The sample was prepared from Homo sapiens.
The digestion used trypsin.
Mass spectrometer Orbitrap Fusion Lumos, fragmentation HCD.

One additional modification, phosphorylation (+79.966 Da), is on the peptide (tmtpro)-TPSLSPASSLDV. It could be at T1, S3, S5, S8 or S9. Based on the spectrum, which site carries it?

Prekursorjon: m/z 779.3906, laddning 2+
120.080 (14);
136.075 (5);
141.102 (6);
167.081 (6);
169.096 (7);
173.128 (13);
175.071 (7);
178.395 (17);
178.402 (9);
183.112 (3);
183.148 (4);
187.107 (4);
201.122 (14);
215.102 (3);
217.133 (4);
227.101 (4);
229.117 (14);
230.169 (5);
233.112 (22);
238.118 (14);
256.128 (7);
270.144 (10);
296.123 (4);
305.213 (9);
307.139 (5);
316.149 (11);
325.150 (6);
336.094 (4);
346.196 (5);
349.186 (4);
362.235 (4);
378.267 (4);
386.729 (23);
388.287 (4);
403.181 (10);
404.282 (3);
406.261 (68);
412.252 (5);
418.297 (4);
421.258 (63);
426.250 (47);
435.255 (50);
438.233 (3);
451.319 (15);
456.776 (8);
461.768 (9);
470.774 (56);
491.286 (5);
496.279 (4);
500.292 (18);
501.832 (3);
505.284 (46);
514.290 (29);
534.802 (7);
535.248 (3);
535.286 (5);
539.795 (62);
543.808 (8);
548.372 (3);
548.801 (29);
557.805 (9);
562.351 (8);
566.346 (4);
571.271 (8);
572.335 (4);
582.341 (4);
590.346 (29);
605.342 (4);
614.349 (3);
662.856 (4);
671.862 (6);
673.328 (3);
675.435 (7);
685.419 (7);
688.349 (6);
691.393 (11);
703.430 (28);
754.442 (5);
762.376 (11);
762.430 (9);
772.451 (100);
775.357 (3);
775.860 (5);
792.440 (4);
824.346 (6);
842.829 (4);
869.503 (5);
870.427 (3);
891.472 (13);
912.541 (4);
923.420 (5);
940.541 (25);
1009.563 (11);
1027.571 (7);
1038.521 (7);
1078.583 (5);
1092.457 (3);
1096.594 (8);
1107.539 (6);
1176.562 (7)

It is on S5, making the peptide (tmtpro)-TPSLS(ph)PASSLDV. b3 at 590.346 and b4 at 703.430 will fit S5 but will not fit S3. The modification must be on S5, not on S8, to fit y7 at 688.349, b5 at 870.427 and b7 at 1038.521. ion(s): b1 at 406.261, b3 at 590.346 and b4 at 703.430 | fits: S5 | does not fit: T1.

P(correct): 0.99
Assigned peaks:
b5-H3PO4: 772.45
b1: 406.26
b3: 590.35
b4: 703.43
b7-H3PO4: 940.54
y2: 233.11
internal-PAS-H2O: 238.12
internal-SLD: 316.15
internal-SSLD: 403.18
intact tag: 305.21
internal-PASSLD: 571.27
a3: 562.35
b8-H3PO4: 1027.57
a4: 675.44
internal-PAS: 256.13
b7: 1038.52
b4-H2O: 685.42
b8-H2O: 1107.54
y7: 688.35
y3: 346.20
b6-H3PO4: 869.50
a1: 378.27
internal-S(ph)PA: 336.09
b3-H2O: 572.34
y2-H2O: 215.10
b5: 870.43